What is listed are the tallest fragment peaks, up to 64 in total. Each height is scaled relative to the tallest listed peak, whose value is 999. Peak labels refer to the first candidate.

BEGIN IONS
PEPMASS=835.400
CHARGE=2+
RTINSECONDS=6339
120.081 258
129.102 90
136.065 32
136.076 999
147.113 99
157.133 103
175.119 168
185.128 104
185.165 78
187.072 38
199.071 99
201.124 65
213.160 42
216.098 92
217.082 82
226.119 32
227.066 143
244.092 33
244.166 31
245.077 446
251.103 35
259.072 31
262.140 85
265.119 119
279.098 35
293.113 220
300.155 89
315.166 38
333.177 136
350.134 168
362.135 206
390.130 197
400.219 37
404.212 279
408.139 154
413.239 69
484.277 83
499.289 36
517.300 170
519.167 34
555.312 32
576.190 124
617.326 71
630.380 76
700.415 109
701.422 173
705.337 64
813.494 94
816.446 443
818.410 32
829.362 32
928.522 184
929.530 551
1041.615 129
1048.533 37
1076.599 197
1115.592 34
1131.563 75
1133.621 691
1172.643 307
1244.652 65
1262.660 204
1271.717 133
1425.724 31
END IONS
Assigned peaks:
m/z 120.081: F immonium
m/z 129.102: y1-H2O
m/z 136.076: Y immonium
m/z 147.113: y1
m/z 187.072: internal EG
m/z 217.082: a2
m/z 227.066: b2-H2O
m/z 245.077: b2
m/z 251.103: internal DY-CO
m/z 262.140: y2
m/z 265.119: internal YE-CO
m/z 279.098: internal DY
m/z 293.113: internal YE
m/z 300.155: internal IDA
m/z 315.166: y3-H2O
m/z 333.177: y3
m/z 350.134: internal YEG
m/z 390.130: b3-H2O
m/z 404.212: y4
m/z 408.139: b3
m/z 413.239: internal IDAL
m/z 499.289: y5-H2O
m/z 517.300: y5
m/z 519.167: b4-H2O
m/z 576.190: b5-H2O
m/z 630.380: y6
m/z 701.422: y7
m/z 816.446: y8
m/z 929.530: y9
m/z 1076.599: y10
m/z 1133.621: y11
m/z 1244.652: y12-H2O
m/z 1262.660: y12
m/z 1425.724: y13
Shortlist:
1) EDYEGFIDALLAADK 0.99
Chemical formula: C75H112N16O27; Calculated monoisotopic mass: 1668.7883 Da; Matched intensity: 72%; Bond coverage: 13 of 14; Precursor neutral mass: 1668.785 Da
Likely co-fragmented peptide: ALSQVMLDLAQQVVR, charge 2, m/z 835.97; its peaks: y1 175.119, b2 185.128, b4 400.219, y6 700.415, y7 813.494, y8 928.522, y10 1172.643, y11 1271.717

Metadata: Biological source: Paracoccus denitrificans SD1. Digestion of the proteins employed trypsin. MS instrument: Orbitrap Exploris 480 | fragmentation: HCD.